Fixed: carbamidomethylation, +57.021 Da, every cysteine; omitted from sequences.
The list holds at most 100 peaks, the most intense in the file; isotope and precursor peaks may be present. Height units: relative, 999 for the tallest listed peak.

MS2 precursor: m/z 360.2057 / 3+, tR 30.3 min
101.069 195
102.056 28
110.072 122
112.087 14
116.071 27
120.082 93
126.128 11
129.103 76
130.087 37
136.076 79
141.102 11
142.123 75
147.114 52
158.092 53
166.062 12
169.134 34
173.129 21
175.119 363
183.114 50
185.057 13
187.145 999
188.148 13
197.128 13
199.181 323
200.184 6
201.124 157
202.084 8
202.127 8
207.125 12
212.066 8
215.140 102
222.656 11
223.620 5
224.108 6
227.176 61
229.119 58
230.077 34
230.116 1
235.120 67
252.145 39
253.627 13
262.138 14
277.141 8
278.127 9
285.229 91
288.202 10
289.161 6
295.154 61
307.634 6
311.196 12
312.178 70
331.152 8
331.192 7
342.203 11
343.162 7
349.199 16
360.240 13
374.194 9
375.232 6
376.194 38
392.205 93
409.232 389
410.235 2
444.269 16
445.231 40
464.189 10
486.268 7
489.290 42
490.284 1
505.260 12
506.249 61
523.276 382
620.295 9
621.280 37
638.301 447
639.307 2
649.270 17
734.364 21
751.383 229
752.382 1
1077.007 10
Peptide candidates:
1) TLLLDNPHR [0.99]
Mods: none
Elemental formula: C47H79N15O14
Error: +2.0 ppm
Matched intensity: 78%
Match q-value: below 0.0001
From protein: Peptidase M16C associated domain-containing protein (HMPREF9195_02076, A0AA87TE74)
Residues: 447-455
Measured neutral mass: 1077.595 Da
Residues the ladder does not order: T1-L2
Peaks accounted for: 187.145 = a2, 638.301 = y5, 409.232 = y3, 523.276 = y4, 175.119 = y1, 199.181 = int(LL-CO), 751.383 = y6, 201.124 = int(LD-CO), 110.072 = H immonium, 215.140 = b2, 392.205 = y3-NH3, 312.178 = y2, 235.120 = int(PH), 227.176 = int(LL), 506.249 = y4-NH3, 295.154 = y2-NH3, 229.119 = int(LD), 158.092 = y1-NH3, 376.194 = y6++, 621.280 = y5-NH3, 230.077 = int(DN), 734.364 = y6-NH3, 262.138 = y4++, 112.087 = R-NH3 immonium, 188.148 = a2 isotope, 197.128 = b2-H2O, 253.627 = y4-NH3++, 207.125 = int(PH-CO), 505.260 = y4-H2O, 342.203 = int(LLD), 464.189 = int(DNPH), 620.295 = y5-H2O, 202.084 = int(DN-CO), 202.127 = int(LD-CO) isotope, 343.162 = int(LDN), 200.184 = int(LL-CO) isotope, 410.235 = y3 isotope, 639.307 = y5 isotope, 752.382 = y6 isotope

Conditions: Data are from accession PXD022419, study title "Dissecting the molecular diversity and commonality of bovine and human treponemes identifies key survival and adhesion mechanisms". Experimental condition: material: cell pellet. Protein digestion was performed with trypsin. Acquired on Q Exactive.